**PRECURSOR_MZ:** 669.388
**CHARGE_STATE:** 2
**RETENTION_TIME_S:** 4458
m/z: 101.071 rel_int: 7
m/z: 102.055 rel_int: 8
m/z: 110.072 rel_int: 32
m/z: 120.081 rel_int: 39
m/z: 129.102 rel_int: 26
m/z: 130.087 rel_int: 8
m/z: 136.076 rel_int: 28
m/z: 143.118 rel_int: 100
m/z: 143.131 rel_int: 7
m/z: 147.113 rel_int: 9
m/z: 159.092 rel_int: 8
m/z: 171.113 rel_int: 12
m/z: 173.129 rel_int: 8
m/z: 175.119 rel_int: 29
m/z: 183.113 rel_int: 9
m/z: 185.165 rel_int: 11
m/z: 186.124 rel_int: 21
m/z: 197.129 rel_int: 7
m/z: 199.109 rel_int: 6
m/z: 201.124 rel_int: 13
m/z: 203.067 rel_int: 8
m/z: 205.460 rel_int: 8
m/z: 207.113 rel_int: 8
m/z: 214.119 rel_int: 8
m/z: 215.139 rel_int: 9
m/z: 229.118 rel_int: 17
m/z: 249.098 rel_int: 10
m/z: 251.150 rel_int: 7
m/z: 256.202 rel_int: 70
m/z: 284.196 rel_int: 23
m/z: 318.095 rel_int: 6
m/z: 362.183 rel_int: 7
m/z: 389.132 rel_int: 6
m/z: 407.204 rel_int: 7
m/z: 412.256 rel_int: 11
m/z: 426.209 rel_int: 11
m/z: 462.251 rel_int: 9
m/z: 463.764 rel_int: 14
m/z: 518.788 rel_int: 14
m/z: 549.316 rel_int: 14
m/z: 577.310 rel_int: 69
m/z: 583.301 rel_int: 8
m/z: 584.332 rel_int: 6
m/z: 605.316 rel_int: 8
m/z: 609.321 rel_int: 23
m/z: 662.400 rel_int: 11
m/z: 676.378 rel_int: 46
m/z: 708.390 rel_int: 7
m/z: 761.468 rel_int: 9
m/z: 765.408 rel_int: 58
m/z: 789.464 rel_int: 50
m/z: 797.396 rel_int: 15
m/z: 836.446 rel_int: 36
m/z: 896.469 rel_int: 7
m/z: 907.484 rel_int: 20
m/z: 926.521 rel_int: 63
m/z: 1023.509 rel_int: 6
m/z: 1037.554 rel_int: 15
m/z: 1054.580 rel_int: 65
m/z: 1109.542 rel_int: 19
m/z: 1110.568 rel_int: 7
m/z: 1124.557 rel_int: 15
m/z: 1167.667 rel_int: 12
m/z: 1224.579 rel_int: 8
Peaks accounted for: 175.119 is y_1 +R, 577.310 is y_5, 676.378 is y_6 +V, 789.464 is y_7 +L, 926.521 is y_8 +H, 463.764 is y_8++, 1054.580 is y_9 +Q, 1167.667 is y_10 +I, 584.332 is y_10++, 171.113 is b_1 +(cam)-I, 284.196 is b_2 +I, 412.256 is b_3 +Q, 549.316 is b_4 +H, 662.400 is b_5 +L, 761.468 is b_6 +V, 462.251 is y_4-H2O, 1037.554 is y_9-NH3, 518.788 is y_9-H2O++, 143.118 is a_1, 256.202 is a_2, 197.129 is internal VP, 251.150 is internal HL, 101.071 is Imm-Q, 110.072 is Imm-H, 120.081 is Imm-F
Proposed sequence: (cam)-IIQHLVPASFR
How sure: likely
Neutral mass: 1336.761 Da

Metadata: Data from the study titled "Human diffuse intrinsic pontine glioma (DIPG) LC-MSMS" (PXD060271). The material is from Homo sapiens. The study examines how H3.3K27M oncohistones drive CREB5/ID1 expression to sustain stem-like states in diffuse intrinsic pontine glioma (DIPG) cells, and how CREB5 works with the chromatin remodeler BRG1. This dataset is an anti-Flag immunoprecipitation mass spectrometry experiment in DIPG cells, comparing a Flag-tagged bait with an empty vector control. Sample conditions: material: cells; extract: anti-Flag immunoprecipitation. The protease used was trypsin. Run on Q Exactive HF, fragmented with HCD.